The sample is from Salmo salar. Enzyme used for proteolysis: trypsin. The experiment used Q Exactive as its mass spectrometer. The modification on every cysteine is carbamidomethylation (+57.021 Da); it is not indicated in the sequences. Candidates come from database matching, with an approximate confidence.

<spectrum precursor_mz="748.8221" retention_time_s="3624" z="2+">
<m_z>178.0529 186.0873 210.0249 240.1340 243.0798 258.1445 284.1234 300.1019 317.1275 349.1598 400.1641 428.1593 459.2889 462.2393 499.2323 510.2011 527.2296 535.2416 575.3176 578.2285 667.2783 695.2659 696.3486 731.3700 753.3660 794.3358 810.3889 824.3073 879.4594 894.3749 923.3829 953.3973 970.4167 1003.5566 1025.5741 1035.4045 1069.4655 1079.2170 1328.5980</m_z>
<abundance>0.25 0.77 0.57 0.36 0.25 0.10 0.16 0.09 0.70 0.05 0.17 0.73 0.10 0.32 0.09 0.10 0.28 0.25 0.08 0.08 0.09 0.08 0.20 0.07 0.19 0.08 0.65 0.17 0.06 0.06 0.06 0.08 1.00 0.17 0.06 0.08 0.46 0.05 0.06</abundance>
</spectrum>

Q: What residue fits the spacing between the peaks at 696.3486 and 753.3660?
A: That is a gap of 57.0174, so it matches glycine (G) (residue mass 57.0215).

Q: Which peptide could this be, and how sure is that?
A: [-17.0265]-QMGQVCGGPHWEK [secure, 99%]

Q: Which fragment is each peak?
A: 970.4167 (y8), 186.0873 (int GQ), 428.1593 (b4), 317.1275 (int MGQ), 810.3889 (y7), 462.2393 (y3), 527.2296 (b5), 535.2416 (y9++), 243.0798 (b2), 696.3486 (y5), 753.3660 (y6), 400.1641 (a4), 510.2011 (b5-NH3), 258.1445 (y2-H2O), 499.2323 (a5), 300.1019 (b3), 953.3973 (y8-NH3), 1035.4045 (b10), 349.1598 (int GGPH)